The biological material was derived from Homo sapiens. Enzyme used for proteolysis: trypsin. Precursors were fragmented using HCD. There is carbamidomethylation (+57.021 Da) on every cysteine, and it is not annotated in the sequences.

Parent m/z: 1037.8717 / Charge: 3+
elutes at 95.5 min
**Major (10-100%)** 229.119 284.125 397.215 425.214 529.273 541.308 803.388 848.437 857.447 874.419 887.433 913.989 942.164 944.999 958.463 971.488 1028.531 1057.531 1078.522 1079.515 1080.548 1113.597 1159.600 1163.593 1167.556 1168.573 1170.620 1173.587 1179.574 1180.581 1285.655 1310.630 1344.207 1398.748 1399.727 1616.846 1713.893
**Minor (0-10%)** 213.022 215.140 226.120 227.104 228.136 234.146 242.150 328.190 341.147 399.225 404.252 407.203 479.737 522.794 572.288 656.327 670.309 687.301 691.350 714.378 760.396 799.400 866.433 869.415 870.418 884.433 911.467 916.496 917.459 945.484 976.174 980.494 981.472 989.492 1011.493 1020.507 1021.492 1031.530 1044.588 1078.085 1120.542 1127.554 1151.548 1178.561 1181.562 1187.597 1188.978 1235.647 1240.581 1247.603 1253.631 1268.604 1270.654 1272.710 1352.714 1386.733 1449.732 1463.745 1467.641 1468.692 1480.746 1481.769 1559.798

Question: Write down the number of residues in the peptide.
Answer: 29 residues.

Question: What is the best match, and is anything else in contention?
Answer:
* SVTHFDSLAVIDIPGADTLDKLFDHAVSK (prob. 99%)

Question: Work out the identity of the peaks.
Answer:
1713.893: y16
857.447: y16++
958.463: b9
1285.655: b12
1057.531: b10
1398.748: b13
541.308: y5
913.989: y17++
529.273: b10++
1170.620: b11
425.214: b4
848.437: y16-H2O++
887.433: b8
1159.600: y10
1616.846: y15
229.119: int(ID)
1344.207: y25++
942.164: y26+++
971.488: y18++
1270.654: y24++
341.147: int(PGAD)
1044.588: y9
479.737: b9++
226.120: int(PGA)
1559.798: y14
911.467: b18-H2O++
572.288: b5
1272.710: y11
870.418: b8-H2O M+1
916.496: y8
656.327: y6
522.794: y9++
687.301: b6
328.190: int(VID)
234.146: y2
869.415: b8-H2O
404.252: y4
407.203: b4-H2O
399.225: int(AVID)
215.140: int(TL)